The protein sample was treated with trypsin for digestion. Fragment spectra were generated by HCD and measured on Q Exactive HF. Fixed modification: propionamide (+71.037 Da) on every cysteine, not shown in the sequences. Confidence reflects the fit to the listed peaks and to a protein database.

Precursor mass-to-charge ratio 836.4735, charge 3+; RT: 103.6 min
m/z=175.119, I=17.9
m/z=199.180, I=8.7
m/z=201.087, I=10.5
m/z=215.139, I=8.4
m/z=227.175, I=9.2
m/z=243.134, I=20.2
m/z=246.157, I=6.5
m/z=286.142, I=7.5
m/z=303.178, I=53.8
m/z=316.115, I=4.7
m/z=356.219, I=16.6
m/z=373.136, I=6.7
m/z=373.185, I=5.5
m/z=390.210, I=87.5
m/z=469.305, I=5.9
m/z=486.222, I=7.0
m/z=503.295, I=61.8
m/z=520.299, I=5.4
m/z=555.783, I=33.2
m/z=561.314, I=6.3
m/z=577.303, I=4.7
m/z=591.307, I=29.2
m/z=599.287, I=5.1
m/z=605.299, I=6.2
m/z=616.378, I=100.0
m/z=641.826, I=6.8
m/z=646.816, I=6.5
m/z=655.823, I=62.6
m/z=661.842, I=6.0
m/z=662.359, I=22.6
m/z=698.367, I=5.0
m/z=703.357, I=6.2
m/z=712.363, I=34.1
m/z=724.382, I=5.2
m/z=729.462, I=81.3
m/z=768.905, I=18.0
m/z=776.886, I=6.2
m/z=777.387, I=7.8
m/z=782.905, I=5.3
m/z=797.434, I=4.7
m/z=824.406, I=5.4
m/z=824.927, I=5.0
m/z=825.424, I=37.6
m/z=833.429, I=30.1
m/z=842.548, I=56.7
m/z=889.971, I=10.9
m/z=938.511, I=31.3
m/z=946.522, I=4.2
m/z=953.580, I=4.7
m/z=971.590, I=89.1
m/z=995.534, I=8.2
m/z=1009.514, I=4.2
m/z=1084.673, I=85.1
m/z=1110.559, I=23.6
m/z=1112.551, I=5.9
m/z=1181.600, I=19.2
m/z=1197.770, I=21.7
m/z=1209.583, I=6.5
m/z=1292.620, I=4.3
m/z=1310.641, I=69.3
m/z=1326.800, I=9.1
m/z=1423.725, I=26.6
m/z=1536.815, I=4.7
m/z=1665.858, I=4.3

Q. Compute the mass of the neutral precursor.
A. Result 2506.399 Da; calc: (m/z − 1.00728) × 3.

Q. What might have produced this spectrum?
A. TPLHAAAYLGDAEIIELLILSGAR (confidence 99%)

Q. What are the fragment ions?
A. 175.12 (y1); 199.18 (int(II-CO)); 201.09 (int(AE)); 215.14 (int(EI-CO)); 227.18 (int(II)); 243.13 (int(EI)); 246.16 (y2); 286.14 (int(LGD)); 303.18 (y3); 316.12 (int(DAE)); 356.22 (int(EII)); 373.14 (int(GDAE)); 373.19 (y4-NH3); 390.21 (y4); 469.31 (int(IIEL)); 503.30 (y5); 555.78 (b11^2); 561.31 (int(PLHAAA)); 591.31 (b12^2); 616.38 (y6); 646.82 (b13-H2O^2); 655.82 (b13^2); 662.36 (b7); 703.36 (b14-H2O^2); 712.36 (b14^2); 729.46 (y7); 768.91 (b15^2); 797.43 (a8); 825.42 (b8); 833.43 (b16^2); 842.55 (y8); 889.97 (b17^2); 938.51 (b9); 946.52 (b18^2); 953.58 (y9-H2O); 971.59 (y9); 995.53 (b10); 1084.67 (y10); 1110.56 (b11); 1181.60 (b12); 1292.62 (b13-H2O); 1310.64 (b13); 1326.80 (y12); 1423.73 (b14); 1536.82 (b15); 1665.86 (b16)

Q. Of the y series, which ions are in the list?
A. y1, y2, y3, y4, y5, y6, y7, y8, y9, y10 and y12.

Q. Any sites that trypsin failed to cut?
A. Zero missed sites.

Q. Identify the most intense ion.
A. m/z: 616.378 | Ion: y6 | Description: the last 6 residues (ILSGAR), charge 1+